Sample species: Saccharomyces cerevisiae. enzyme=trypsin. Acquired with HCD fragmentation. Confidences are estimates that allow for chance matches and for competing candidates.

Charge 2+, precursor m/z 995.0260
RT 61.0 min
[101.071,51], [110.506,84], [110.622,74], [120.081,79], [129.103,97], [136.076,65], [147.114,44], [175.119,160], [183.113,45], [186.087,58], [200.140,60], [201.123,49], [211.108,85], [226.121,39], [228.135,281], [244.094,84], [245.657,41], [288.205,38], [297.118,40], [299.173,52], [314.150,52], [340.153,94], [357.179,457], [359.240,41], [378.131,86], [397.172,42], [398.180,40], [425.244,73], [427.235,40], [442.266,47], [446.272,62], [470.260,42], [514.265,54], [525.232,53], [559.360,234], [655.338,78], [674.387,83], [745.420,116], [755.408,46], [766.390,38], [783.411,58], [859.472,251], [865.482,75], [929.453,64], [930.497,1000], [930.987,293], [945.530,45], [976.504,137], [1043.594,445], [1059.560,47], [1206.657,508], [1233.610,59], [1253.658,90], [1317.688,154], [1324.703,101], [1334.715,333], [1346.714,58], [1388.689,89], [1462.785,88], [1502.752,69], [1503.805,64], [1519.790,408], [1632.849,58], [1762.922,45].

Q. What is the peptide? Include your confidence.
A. LNELGQQYIANADLSALR (very strong, 99%)

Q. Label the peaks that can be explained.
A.
930.497	y9
1206.657	y11
357.179	b3
1043.594	y10
1519.790	y14
1334.715	y12
228.135	b2
859.472	y8
559.360	y5
175.119	y1
1317.688	y12-NH3
745.420	y7
340.153	b3-NH3
1462.785	y13
211.108	b2-NH3
244.094	internal NE
674.387	y6
655.338	b6
1502.752	y14-NH3
136.076	imm Y
929.453	b8-NH3
446.272	y4
200.140	a2
186.087	internal GQ
783.411	b7
1632.849	y15
314.150	internal GQQ
299.173	internal LGQ
101.071	imm Q
201.123	internal LS
442.266	a4
1059.560	b9
755.408	a7
183.113	internal LS-H2O
470.260	b4
359.240	y3
427.235	internal LGQQ
288.205	y2

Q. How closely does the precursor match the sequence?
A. Calc. m/z 995.0236, error +2.4 ppm.

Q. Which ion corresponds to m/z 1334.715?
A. The peak at m/z 1334.715 belongs to y12, i.e. the last 12 residues (QYIANADLSALR), charge 1+.